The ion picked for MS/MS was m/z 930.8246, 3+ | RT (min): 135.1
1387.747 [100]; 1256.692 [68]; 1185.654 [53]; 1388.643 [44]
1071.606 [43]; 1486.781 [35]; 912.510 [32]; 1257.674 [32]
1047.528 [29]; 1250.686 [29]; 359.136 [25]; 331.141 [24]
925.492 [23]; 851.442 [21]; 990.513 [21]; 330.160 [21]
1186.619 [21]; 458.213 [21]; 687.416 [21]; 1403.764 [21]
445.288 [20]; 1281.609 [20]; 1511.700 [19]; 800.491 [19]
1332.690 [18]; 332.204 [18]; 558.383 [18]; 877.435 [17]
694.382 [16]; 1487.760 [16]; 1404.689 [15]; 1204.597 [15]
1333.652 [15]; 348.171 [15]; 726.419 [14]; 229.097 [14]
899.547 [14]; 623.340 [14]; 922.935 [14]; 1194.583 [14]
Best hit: LLIDRDPEGAVAHAQDVISDLLC(+57.02)NR
Match confidence: high
Modified residues: carbamidomethylation on C23
Formula: C118H196N36O40S
Precursor error: +13.9 ppm
Matched intensity: 27%
Bonds covered: 8 of 24
From protein: DNA polymerase delta catalytic subunit (POLD1, P28340)
Protein's organism: Homo sapiens
Precursor neutral mass: 2789.452 Da
Residues whose order the peaks leave open: L1-D6, P7-A12, S19-R25
Fragment matches:
m/z 877.435: y7
m/z 990.513: y8
m/z 1204.597: y10
m/z 1332.690: y11
m/z 726.419: b6
m/z 1250.686: b12
m/z 1387.747: b13
m/z 694.382: b13(2+)
m/z 851.442: b16(2+)
m/z 1186.619: y10-H2O

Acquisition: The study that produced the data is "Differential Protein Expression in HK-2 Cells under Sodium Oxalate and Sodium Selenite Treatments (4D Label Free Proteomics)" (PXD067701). The material is from Homo sapiens. Recorded for this sample: strain: HK-2; material: cells; treatment: sodium oxalate. Peptides were generated by digestion with trypsin. The spectra come from Q Exactive, and fragmentation was by HCD.